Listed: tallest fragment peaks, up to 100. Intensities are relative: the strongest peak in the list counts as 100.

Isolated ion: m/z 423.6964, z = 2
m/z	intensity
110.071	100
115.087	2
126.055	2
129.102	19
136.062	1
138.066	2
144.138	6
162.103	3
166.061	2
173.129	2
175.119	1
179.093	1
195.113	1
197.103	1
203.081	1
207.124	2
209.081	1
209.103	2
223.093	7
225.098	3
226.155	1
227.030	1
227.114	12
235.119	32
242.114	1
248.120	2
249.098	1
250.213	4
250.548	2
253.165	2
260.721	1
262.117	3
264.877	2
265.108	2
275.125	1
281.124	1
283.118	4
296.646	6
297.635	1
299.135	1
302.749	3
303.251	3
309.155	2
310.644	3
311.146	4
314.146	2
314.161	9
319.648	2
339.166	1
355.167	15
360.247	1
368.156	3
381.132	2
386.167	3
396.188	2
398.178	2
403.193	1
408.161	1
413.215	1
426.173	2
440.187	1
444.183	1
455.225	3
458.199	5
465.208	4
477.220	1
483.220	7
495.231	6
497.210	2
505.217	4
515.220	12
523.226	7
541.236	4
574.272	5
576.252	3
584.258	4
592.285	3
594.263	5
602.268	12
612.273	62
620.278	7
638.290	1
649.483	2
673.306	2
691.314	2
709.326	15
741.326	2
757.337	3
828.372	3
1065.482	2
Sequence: HPPGSGSHA
ID confidence: 0.99
Next best: none close
Elemental formula: C35H51N13O12
Matched intensity: 68%
Species: Homo sapiens
Residues whose order the peaks leave open: S5-G6
Explained peaks: 110.07: imm(H); 612.27: y7; 235.12: b2; 709.33: y8; 355.17: y8^2; 227.11: y2; 515.22: y6; 602.27: b7-H2O; 314.16: b3-H2O; 483.22: internal-PPGSGS; 620.28: b7; 523.23: internal-PGSGSH; 458.20: y5; 594.26: y7-H2O; 310.64: b7^2; 592.29: a7; 386.17: internal-PGSGS; 225.10: internal-SH; 757.34: b8; 314.15: y3; 691.31: y8-H2O; 207.12: a2; 209.10: y2-H2O; 497.21: y6-H2O; 396.19: internal-PPGSG; 197.10: internal-SH-CO; 195.11: internal-PP; 297.64: y7-H2O^2; 339.17: internal-PPGS; 299.14: internal-PGSG; 440.19: y5-H2O; 242.11: internal-PGS

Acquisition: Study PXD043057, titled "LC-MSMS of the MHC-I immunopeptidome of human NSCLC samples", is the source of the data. The sample analysed here came from Homo sapiens. Experimental condition: material: lung tumor tissue; clinical group: non-small cell lung carcinoma; extract: MHC class I immunoprecipitation (W6/32), eluted peptides. No digest: the peptides were measured without adding a protease. The data come from orbitrap.